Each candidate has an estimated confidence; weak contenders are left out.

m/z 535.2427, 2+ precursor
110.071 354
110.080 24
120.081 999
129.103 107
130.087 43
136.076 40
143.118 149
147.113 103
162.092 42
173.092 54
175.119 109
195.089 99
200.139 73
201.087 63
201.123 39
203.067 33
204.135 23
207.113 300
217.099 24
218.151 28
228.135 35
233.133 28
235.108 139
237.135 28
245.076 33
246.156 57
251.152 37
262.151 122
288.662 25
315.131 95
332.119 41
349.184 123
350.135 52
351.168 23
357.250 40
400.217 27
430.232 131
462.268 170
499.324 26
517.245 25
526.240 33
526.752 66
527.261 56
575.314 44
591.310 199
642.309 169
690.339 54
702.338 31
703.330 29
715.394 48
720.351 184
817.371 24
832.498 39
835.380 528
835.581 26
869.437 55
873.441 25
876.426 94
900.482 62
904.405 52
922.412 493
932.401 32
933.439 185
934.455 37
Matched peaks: y1 at 175.119, y2 at 262.151, y3 at 349.184, y4 at 462.268, y5 at 591.310, y6 at 720.351, y7 at 835.380, y8 at 922.412, b2 at 235.108, b3 at 350.135, y6-18 at 702.338, y6-17 at 703.330, y7-18 at 817.371, y8-18 at 904.405, b2-18 at 217.099, a2 at 207.113, parent-18^2 at 526.240, LS internal at 201.123, SD internal at 203.067, DE internal at 245.076, immonium F at 120.081
Best hit: FSDEELSSR
Probability correct: 0.99
Modifications: none
Chemical formula: C44H68N12O19
Error: -1.4 ppm
Cleavages seen: 8 of 8
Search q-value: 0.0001
Measured neutral mass: 1068.471 Da
Probable second peptide in the scan: HGWDVTEAR [z=2] - b2 at 195.089, y2 at 246.156, y5 at 575.314, y6 at 690.339, y7 at 876.426, y8 at 933.439

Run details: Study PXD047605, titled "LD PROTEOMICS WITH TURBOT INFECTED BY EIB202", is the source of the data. Taxon: Scophthalmus maximus. Protein cleavage by trypsin. Instrument and fragmentation method: Q Exactive HF, HCD.